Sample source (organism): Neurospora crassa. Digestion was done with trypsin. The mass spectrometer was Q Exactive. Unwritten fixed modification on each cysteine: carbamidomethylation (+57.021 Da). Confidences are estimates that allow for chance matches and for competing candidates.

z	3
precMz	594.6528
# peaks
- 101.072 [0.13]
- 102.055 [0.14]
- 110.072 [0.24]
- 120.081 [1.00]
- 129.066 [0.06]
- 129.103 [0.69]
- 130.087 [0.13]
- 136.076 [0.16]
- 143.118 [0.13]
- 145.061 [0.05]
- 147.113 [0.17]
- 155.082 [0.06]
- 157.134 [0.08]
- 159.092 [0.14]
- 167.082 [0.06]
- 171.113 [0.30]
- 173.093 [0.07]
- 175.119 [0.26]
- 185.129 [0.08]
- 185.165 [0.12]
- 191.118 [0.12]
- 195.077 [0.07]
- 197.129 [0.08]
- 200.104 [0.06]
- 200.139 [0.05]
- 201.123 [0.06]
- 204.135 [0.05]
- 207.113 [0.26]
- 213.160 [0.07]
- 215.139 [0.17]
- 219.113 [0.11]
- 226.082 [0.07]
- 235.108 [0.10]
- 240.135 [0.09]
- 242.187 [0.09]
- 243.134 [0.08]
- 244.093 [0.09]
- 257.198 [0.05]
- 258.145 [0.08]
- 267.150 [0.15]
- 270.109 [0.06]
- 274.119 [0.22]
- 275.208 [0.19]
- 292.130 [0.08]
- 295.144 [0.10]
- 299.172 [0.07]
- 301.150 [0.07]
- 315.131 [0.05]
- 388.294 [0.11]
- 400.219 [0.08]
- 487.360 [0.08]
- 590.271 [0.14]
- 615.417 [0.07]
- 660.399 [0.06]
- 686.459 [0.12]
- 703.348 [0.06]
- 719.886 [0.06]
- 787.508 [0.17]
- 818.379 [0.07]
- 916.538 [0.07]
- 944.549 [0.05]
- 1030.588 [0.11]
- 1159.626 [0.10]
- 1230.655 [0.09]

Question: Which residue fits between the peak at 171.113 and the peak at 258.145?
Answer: Observed 87.032, residue mass 87.032, matched to serine (S).

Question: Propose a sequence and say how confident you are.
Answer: IGSFFAENETAQVIKK - 99%

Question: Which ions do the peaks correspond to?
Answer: 147.113 is y1, 275.208 is y2, 388.294 is y3, 487.360 is y4, 615.417 is y5, 686.459 is y6, 787.508 is y7, 916.538 is y8, 1030.588 is y9, 1159.626 is y10, 1230.655 is y11, 171.113 is b2, 258.145 is b3, 129.103 is y1-H2O, 130.087 is y1-NH3, 257.198 is y2-H2O, 240.135 is b3-H2O, 143.118 is a2, 274.119 is int. GSF-H2O, 292.130 is int. GSF, 299.172 is int. AQV, 301.150 is int. TAQ, 315.131 is int. AEN, 400.219 is int. TAQV, 101.072 is Q immonium, 102.055 is E immonium, 120.081 is F immonium

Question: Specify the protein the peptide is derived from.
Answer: Mitochondrial import inner membrane translocase subunit TIM44 (tim44, Q1K930), residues 357 to 372.

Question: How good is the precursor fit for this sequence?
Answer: Calculated m/z 594.6526 implies an error of +0.3 ppm.